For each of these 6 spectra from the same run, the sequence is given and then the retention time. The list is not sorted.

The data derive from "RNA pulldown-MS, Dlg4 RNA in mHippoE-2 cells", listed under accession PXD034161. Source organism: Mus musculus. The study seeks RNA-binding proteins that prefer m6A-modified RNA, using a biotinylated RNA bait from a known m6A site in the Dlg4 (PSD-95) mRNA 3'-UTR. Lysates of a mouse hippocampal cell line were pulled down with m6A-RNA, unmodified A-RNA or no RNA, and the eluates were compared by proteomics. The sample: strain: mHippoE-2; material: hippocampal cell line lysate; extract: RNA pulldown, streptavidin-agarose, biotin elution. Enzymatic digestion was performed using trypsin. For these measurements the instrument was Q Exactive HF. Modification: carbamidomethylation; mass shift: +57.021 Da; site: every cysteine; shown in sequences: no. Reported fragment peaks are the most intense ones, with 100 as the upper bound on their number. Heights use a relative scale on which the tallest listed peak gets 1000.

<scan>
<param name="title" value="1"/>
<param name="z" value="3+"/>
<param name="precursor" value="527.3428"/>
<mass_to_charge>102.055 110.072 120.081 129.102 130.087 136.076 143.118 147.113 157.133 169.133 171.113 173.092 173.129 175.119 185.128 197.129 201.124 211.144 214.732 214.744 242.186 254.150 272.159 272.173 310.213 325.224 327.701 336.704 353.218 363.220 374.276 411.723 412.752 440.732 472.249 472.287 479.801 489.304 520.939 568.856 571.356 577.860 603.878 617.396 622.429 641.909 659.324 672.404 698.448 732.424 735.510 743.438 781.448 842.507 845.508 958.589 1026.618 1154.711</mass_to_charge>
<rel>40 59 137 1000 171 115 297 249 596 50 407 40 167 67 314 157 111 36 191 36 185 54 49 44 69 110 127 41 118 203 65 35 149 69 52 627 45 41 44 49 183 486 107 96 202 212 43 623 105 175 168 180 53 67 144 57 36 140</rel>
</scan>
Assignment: AIIKPVIIDKDVKK - 0.99
Interpreted peaks:
y1-H2O: 129.102
a2: 157.133
y10++: 577.860
b2: 185.128
y1: 147.113
y11++: 641.909
b6: 622.429
y6: 732.424
y1-NH3: 130.087
b7: 735.510
y7: 845.508
y10: 1154.711
int(KPV): 325.224
b11++: 603.878
y12++: 698.448
y5: 617.396
int(PVI): 310.213
y3: 374.276
y8: 958.589
y10-H2O++: 568.856
y8++: 479.801
y4: 489.304
tR = 43.0 min

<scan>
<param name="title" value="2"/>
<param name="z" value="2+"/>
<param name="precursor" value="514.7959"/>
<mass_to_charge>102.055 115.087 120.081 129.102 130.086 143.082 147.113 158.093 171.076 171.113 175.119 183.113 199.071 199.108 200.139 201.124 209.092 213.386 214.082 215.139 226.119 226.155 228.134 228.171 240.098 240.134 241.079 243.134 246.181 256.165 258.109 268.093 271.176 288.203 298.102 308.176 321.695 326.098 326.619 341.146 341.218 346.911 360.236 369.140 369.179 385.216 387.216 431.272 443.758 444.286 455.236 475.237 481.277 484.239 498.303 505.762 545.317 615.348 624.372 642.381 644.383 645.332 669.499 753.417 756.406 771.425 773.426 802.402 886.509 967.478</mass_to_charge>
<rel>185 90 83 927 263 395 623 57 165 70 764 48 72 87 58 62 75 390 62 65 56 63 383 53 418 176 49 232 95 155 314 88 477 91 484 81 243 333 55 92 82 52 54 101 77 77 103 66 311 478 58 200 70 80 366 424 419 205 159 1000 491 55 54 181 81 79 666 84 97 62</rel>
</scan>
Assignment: AAIEVNAGRK - 0.99
Interpreted peaks:
y1-H2O: 129.102
y7: 773.426
y1: 147.113
y6: 644.383
y5: 545.317
b2: 143.082
y8++: 443.758
y1-NH3: 130.086
Imm-E: 102.055
b3: 256.165
y7++: 387.216
y8: 886.509
a2: 115.087
y7-NH3: 756.406
y4: 431.272
y3: 360.236
a3: 228.171
tR = 28.8 min

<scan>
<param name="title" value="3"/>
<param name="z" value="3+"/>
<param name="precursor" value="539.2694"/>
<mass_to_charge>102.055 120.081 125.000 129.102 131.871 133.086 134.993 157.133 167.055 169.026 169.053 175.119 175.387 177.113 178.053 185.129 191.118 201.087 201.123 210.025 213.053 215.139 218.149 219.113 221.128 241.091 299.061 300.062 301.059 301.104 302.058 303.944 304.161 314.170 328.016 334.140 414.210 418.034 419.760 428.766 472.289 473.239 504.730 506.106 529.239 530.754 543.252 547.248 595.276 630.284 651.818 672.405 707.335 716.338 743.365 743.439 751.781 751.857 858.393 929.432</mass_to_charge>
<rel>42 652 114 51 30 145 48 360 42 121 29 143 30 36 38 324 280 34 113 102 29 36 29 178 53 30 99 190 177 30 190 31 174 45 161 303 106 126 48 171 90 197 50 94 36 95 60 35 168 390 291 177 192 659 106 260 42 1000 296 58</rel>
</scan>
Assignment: IAELEDRLENEER - 0.99
Interpreted peaks:
y12++: 751.857
y11++: 716.338
a2: 157.133
b2: 185.129
y10++: 651.818
y7++: 473.239
y11-H2O++: 707.335
y2: 304.161
y9++: 595.276
y1: 175.119
y8++: 530.754
b3: 314.170
Imm-E: 102.055
y4-H2O: 529.239
y4: 547.248
int(AE): 201.087
tR = 44.1 min

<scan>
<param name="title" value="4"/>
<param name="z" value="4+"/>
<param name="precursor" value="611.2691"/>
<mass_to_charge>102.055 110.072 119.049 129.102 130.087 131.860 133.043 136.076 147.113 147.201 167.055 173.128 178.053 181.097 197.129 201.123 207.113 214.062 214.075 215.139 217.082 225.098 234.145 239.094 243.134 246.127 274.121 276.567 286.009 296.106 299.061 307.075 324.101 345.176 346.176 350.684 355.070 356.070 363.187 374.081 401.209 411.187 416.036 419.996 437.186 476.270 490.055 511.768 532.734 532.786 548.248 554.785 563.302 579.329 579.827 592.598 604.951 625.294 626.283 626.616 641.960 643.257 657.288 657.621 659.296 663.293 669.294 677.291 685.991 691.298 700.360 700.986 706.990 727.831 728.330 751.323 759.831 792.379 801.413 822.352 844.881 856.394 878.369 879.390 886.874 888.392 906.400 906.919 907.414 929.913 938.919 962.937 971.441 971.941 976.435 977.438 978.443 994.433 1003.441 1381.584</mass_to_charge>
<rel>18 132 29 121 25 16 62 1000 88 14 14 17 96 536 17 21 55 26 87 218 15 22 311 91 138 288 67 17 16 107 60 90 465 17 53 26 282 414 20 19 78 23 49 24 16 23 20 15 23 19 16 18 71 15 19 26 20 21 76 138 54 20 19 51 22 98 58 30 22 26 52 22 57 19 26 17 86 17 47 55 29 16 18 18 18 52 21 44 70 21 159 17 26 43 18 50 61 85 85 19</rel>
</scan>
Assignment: YCIETSGIHSSGSM(+15.99)DTHSLESK - 0.99
Interpreted peaks:
Imm-Y: 136.076
b2: 324.101
y2: 234.145
int(CI-CO): 246.127
int(IE-CO): 215.139
y18++: 938.919
y18+++ iso1: 626.616
int(IE): 243.134
Imm-H: 110.072
y1-H2O: 129.102
a2: 296.106
y1: 147.113
y14++: 759.831
y19++: 1003.441
y19-H2O++: 994.433
y7++: 401.209
y18+++: 626.283
y5: 563.302
y18-CH4SO++ iso1: 907.414
int(CI): 274.121
Imm-C(cam): 133.043
y19+++: 669.294
y20+++: 706.990
y6: 700.360
y17++: 888.392
y7: 801.413
y18-CH4SO++: 906.919
y19-CH4SO++ iso1: 971.941
y16++: 844.881
y6++: 350.684
y14-CH4SO++ iso1: 728.330
y17+++: 592.598
y19-CH4SO++: 971.441
y13++: 691.298
y1-NH3: 130.087
y4: 476.270
int(HS): 225.098
y13-CH4SO++: 659.296
y18-H2O++: 929.913
b8-H2O: 906.400
int(SL): 201.123
y3: 363.187
y14-CH4SO++: 727.831
y13: 1381.584
y17-H2O++: 879.390
Imm-E: 102.055
int(SL-CO): 173.128
y3-H2O: 345.176
y17-CH4SO++: 856.394
b3: 437.186
int(DT): 217.082
tR = 39.1 min

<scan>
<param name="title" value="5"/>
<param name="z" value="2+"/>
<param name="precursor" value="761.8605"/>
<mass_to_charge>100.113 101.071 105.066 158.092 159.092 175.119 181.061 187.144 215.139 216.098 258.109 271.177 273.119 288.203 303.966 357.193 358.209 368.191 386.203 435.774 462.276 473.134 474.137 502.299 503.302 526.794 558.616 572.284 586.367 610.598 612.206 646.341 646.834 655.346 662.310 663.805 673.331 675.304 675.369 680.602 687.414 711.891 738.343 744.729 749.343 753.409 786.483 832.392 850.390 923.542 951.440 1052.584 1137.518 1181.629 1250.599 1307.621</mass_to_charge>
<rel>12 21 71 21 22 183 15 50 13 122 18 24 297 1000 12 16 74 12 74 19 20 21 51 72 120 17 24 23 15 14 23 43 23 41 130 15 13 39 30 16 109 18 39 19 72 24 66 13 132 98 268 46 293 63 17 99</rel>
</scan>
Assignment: SQGLWTTSPESSSR - 0.99
Interpreted peaks:
b3: 273.119
y10: 1137.518
y9: 951.440
y1: 175.119
y8: 850.390
y6: 662.310
b2: 216.098
y12: 1307.621
b4: 386.203
a4: 358.209
y7: 749.343
b5: 572.284
Imm-W: 159.092
y1-NH3: 158.092
Imm-Q: 101.071
y11: 1250.599
int(GLW): 357.193
b6: 673.331
b4-H2O: 368.191
Likely co-fragmented peptide: TLQEEHVTVAQLR, charge 2, m/z 762.41; its peaks: b2 215.139, y2 288.203, y5 586.367, y6 687.414, b6 738.343, y7 786.483, y8 923.542, y9 1052.584, y10 1181.629
tR = 44.9 min

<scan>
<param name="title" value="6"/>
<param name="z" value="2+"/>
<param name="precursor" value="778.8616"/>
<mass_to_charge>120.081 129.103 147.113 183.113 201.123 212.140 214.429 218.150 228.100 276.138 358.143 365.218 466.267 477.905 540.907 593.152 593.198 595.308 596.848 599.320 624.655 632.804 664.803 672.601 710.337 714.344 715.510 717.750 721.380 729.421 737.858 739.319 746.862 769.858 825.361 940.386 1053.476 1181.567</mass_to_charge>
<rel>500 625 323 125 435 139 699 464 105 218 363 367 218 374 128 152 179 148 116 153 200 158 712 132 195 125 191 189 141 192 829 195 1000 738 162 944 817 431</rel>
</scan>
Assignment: EVM(+15.99)KLDDDETFAK - 0.99
Interpreted peaks:
parent-CH4SO++: 746.862
y8: 940.386
y9: 1053.476
parent-H2O++: 769.858
y11++: 664.803
y1-H2O: 129.103
Imm-F: 120.081
y2: 218.150
a2: 201.123
y10: 1181.567
y3: 365.218
b3-H2O: 358.143
y1: 147.113
int(M(+15.99)K): 276.138
y4: 466.267
y6: 710.337
y7: 825.361
y11-CH4SO++: 632.804
b5-H2O: 599.320
y5: 595.308
y12++: 714.344
tR = 38.2 min